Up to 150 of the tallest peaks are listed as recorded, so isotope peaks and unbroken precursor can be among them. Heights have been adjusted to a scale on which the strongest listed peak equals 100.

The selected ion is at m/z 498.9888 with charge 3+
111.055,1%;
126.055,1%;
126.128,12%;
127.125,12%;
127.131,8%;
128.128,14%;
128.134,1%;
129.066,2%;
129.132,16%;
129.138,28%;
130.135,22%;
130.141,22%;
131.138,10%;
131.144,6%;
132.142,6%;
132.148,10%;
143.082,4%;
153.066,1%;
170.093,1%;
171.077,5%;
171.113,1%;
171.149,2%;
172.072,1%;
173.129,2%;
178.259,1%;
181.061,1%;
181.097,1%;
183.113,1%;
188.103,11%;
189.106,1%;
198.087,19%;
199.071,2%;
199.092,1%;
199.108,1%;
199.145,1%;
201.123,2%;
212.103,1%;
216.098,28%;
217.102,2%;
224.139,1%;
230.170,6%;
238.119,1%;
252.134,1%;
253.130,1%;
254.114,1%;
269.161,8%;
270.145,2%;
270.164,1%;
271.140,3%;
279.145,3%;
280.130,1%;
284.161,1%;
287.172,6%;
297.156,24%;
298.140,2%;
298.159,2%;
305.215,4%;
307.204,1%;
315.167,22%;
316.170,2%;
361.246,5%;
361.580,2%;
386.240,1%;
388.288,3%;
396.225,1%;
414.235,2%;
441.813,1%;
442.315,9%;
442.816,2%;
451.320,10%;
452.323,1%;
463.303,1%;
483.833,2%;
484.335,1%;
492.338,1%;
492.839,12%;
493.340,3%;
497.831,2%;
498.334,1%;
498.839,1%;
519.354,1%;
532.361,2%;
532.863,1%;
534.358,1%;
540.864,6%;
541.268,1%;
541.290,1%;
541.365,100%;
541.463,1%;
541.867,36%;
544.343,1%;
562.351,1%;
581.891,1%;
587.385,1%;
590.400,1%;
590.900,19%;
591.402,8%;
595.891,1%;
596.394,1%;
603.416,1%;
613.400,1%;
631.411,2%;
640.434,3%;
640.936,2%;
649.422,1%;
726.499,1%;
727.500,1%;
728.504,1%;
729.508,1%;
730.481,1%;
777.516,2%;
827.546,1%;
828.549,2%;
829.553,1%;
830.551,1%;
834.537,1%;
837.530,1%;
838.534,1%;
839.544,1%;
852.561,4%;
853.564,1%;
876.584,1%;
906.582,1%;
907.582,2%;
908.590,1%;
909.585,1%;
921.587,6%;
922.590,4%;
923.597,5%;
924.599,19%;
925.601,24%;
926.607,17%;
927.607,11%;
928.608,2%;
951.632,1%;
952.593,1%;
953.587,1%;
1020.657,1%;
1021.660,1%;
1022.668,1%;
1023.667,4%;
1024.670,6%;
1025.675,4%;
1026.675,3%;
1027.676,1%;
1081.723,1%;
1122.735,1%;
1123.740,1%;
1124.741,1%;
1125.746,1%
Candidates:
#1 NTVVPTK(+304.21)K(+304.21) - secure
Mods: a TMTpro tag on K7 and a TMTpro tag on K8; Elemental formula: C55[13C]14H121N13[15N]4O18; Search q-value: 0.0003; Protein: Endoplasmic reticulum chaperone BiP (Hspa5, P20029); Protein's organism: Mus musculus; Measured neutral mass: 1493.945 Da; Order not shown by the fragments: N1-T2
Assigned peaks: 126.13 tag reporter, 127.13 tag reporter, 127.13 tag reporter, 128.13 tag reporter, 128.13 tag reporter, 129.13 tag reporter, 129.14 tag reporter, 130.14 tag reporter, 130.14 tag reporter, 131.14 tag reporter, 131.14 tag reporter, 132.14 tag reporter, 132.15 tag reporter, 171.11 int PT-CO, 171.15 int VV-CO, 173.13 int TV-CO, 181.10 int PT-H2O, 183.11 int TV-H2O, 188.10 a2+, 189.11 a2+ 13C, 198.09 b2-H2O+, 199.07 b2-NH3+, 199.09 b2-H2O+ 13C, 199.11 int PT, 199.15 int VV, 201.12 int TV, 216.10 b2+, 217.10 b2+ 13C, 287.17 a3+, 297.16 b3-H2O+, 298.14 b3-NH3+, 298.16 b3-H2O+ 13C, 305.22 whole tag, 315.17 b3+, 316.17 b3+ 13C, 386.24 a4+, 396.23 b4-H2O+, 414.24 b4+, 442.32 y2++, 442.82 y2++ 13C, 451.32 y1+, 452.32 y1+ 13C, 483.83 y3-H2O++, 484.34 y3-H2O++ 13C, 492.84 y3++, 493.34 y3++ 13C, 532.36 y4-H2O++, 532.86 y4-H2O++ 13C, 534.36 int TK(+304.21), 541.37 y4++, 541.87 y4++ 13C, 581.89 y5-H2O++, 590.90 y5++, 591.40 y5++ 13C, 613.40 int PTK(+304.21)-H2O, 631.41 int PTK(+304.21), 640.43 y6++, 640.94 y6++ 13C, 730.48 int VPTK(+304.21), 1081.72 y4+

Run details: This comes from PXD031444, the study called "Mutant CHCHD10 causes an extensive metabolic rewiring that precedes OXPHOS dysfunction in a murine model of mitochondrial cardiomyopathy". Derived from Mus musculus. Experimental condition: material: heart. Proteins were cut into peptides with trypsin. The peptide ions were fragmented by HCD; the mass spectrometer was Orbitrap Fusion Lumos.